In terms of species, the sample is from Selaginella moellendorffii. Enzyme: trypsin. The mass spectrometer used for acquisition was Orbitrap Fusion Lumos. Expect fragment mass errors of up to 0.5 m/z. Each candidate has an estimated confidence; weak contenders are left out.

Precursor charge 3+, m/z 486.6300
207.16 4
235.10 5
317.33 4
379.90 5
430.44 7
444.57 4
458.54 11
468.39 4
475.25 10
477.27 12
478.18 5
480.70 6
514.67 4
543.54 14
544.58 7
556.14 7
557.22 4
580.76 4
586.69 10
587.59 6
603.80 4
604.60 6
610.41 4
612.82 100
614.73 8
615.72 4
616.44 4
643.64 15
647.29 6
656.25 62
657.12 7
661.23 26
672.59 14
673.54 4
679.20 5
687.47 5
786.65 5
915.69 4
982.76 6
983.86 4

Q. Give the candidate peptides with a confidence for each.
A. FSIKPNVEILGLK (99%)

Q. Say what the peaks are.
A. {"612.82": "y11²⁺", "656.25": "y12²⁺", "672.59": "y6", "543.54": "y5", "458.54": "b8²⁺", "556.14": "y10²⁺", "430.44": "y4", "982.76": "y9", "235.10": "b2", "687.47": "b6", "786.65": "b7", "317.33": "y3", "673.54": "y6 M+1", "207.16": "a2", "983.86": "y9 M+1", "915.69": "b8"}